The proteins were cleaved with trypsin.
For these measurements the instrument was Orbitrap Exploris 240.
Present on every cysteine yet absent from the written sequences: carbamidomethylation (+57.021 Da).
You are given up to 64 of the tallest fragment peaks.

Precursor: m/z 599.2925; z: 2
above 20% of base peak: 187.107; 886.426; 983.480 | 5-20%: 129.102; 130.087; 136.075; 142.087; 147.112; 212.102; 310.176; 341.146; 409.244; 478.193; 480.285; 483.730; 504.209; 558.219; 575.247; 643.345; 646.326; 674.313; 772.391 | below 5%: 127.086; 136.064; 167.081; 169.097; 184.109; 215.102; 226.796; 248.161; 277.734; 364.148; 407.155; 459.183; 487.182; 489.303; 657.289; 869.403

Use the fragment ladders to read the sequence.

The precursor is at m/z 599.2925, its charge is 2+, and its neutral mass is 1196.570 Da.

From the C-terminus, the y series, with water plus one proton (19.018) as its origin:
y1 147.112: +128.094 = K
y2 310.176: +163.064 = Y
y3 409.244: +99.068 = V
y4 480.285: +71.041 = A
y5 643.345: +163.060 = Y
y6 772.391: +129.046 = E
y7 886.426: +114.035 = N
y8 983.480: +97.054 = P
Last y -> MH+ (whole peptide): 214.10 = maybe D + V; order not shown

From these steps alone: <gap 214.10>PNEYAVYK.

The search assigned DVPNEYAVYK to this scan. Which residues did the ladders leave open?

- DV: calculated 214.095, observed 214.10
Its calculated mass is 1196.571 Da, and the precursor gives 1196.570.

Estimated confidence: 0.99
Annotation: 129.102 y1-H2O+, 130.087 y1-NH3+, 136.075 Imm-Y, 147.112 y1+, 184.109 internal-PN-CO, 187.107 a2+, 212.102 internal-PN, 215.102 b2+, 310.176 y2+, 341.146 internal-PNE, 364.148 internal-EYA, 407.155 internal-NEY, 409.244 y3+, 478.193 internal-NEYA, 480.285 y4+, 483.730 y8-NH3++, 504.209 internal-PNEY, 575.247 internal-PNEYA, 643.345 y5+, 674.313 internal-PNEYAV, 772.391 y6+, 869.403 y7-NH3+, 886.426 y7+, 983.480 y8+